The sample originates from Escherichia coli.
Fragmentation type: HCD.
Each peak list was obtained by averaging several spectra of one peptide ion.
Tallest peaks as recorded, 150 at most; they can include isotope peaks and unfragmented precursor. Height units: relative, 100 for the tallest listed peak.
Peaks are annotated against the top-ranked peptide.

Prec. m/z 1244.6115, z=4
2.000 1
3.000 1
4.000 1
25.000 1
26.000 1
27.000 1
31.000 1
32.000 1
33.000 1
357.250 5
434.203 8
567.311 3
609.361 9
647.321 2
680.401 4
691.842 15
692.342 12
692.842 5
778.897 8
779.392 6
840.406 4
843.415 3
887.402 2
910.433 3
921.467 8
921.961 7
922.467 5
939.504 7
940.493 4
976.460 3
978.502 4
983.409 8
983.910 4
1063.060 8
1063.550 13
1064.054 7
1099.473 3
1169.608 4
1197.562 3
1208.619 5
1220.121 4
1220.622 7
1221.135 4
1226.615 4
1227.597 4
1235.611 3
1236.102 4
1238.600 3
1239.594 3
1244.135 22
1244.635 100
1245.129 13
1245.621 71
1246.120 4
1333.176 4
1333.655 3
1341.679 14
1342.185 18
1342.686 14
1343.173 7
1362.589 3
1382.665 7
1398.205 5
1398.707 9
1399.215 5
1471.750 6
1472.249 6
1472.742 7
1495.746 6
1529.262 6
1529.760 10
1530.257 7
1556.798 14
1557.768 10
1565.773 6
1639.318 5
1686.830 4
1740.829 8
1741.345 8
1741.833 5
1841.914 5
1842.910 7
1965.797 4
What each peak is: 357.250 = y3+ +PLK, 1208.619 = y12+, 1556.798 = y16+, 778.897 = y16++, 843.415 = y17++ +E, 1841.914 = y19+ +GV, 921.467 = y19++, 1063.060 = y22++ +GLI, 1169.608 = y24++ +NV, 1220.121 = y25++ +T, 1398.707 = y28++ +IN(deam)E, 1740.829 = y34++, 609.361 = b6+, 680.401 = b7+ +A, 840.406 = b8+ +C(cam), 939.504 = b9+ +V, 1197.562 = b13+, 1382.665 = b15+ +NA, 1495.746 = b16+ +I, 567.311 = y11-H2O++, 1333.176 = y27-H2O++, 1333.655 = y27-NH3++, 978.502 = b10-H2O+, 779.392 = y16++ 13C, 921.961 = y19++ 13C, 922.467 = y19++ 13C2, 940.493 = b9+ 13C, 1063.550 = y22++ 13C, 1064.054 = y22++ 13C2, 1220.622 = y25++ 13C, 1221.135 = y25++ 13C2, 1399.215 = y28++ 13C, 1741.345 = y34++ 13C, 1741.833 = y34++ 13C2, 1842.910 = y19+ 13C
Peptide call: LPDAVIAC(cam)VGGGSNAIGM(ox)FADFIN(deam)ETNVGLIGVEPGGHGIETGEHGAPLK (low, 60%); or LPDAVIAC(cam)VGGGSNAIGM(ox)FADFINETN(deam)VGLIGVEPGGHGIETGEHGAPLK (very low, 25%); or LPDAVIAC(cam)VGGGSN(deam)AIGM(ox)FADFINETNVGLIGVEPGGHGIETGEHGAPLK (very low, 5%)